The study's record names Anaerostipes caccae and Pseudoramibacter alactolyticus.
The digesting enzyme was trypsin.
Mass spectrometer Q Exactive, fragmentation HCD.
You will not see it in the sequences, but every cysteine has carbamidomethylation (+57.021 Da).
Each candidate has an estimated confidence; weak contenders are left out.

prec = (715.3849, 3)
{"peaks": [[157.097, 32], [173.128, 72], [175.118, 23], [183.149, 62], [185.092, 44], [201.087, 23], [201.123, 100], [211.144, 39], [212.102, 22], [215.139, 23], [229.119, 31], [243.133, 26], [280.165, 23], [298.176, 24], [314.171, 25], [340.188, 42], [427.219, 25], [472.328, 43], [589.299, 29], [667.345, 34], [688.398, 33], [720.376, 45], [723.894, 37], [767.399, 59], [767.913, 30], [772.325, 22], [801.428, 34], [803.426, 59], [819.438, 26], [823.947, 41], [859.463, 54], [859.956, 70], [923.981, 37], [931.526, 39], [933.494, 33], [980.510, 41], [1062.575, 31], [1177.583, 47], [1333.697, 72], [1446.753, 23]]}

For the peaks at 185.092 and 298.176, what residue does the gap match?
The interval measures 113.084 and matches leucine or isoleucine (L/I), residue mass 113.084.

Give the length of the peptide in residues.
Residue count: 20.

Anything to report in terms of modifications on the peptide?
Nope.

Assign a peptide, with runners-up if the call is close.
SPLEALSIGVDMKDTDIALR
Confidence in the match: 99%

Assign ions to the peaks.
a2 (157.097), internal LS-CO (173.128), y1 (175.118), internal PL-CO (183.149), b2 (185.092), internal EA (201.087), internal LS (201.123), internal PL (211.144), internal LE-CO (215.139), internal DI (229.119), internal LE (243.133), b3-H2O (280.165), b3 (298.176), internal LEA (314.171), internal PLE (340.188), b4 (427.219), y4 (472.328), y10 2+ (589.299), y12 2+ (667.345), y6 (688.398), y13 2+ (723.894), y14 2+ (767.399), y7 (803.426), y15 2+ (823.947), y16 2+ (859.463), y17 2+ (923.981), y8 (931.526), y18 2+ (980.510), y9 (1062.575), y10 (1177.583), y12 (1333.697), y13 (1446.753)

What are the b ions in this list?
b2, b3 and b4.

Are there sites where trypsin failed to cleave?
1; cleavage was missed after K13.

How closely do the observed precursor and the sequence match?
Since the calculated m/z is 715.3804, the error works out to +6.2 ppm.

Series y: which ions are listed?
y1, y4, y6, y7, y8, y9, y10, y12, y13, y14, y15, y16, y17 and y18.